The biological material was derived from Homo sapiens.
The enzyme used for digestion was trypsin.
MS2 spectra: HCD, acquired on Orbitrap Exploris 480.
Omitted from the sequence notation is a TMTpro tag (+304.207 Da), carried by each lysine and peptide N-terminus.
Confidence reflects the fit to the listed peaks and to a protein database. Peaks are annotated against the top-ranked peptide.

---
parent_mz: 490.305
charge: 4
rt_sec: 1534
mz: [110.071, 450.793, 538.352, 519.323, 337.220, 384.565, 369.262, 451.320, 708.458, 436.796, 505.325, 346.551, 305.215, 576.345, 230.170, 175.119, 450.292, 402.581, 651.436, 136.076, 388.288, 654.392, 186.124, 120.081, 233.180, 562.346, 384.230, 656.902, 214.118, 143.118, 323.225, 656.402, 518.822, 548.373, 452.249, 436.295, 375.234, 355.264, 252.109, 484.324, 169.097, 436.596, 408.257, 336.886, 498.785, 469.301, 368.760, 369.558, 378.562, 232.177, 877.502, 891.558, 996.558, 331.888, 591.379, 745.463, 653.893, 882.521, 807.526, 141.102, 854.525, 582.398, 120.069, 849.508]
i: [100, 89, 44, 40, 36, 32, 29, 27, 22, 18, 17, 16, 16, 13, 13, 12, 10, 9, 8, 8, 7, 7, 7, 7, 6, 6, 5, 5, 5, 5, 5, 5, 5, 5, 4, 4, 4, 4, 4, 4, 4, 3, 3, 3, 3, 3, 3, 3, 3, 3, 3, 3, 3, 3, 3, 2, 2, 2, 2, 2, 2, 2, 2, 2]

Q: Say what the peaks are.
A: 110.071 [H immonium], 136.076 [Y immonium], 186.124 [internal NV-CO], 214.118 [internal NV], 252.109 [internal HN], 305.215 [tag ion], 346.551 [b3+++], 369.262 [b1++], 384.565 [b4+++], 436.596 [b6+++], 450.793 [b2++], 451.320 [y1+], 519.323 [b3++], 538.352 [y2+], 576.345 [b4++], 651.436 [y3+], 654.392 [b6++], 708.458 [y4+], 807.526 [y5+]

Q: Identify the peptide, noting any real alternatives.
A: KYHNVGLSK 99%

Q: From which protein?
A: Heterogeneous nuclear ribonucleoprotein D0 (HNRNPD, Q14103), residues 243 to 251.

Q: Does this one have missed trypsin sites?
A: 1 skipped, after K1.

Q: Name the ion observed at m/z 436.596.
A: The ion observed at m/z 436.596 is b6+++. It represents the first 6 residues (KYHNVG), charge 3+.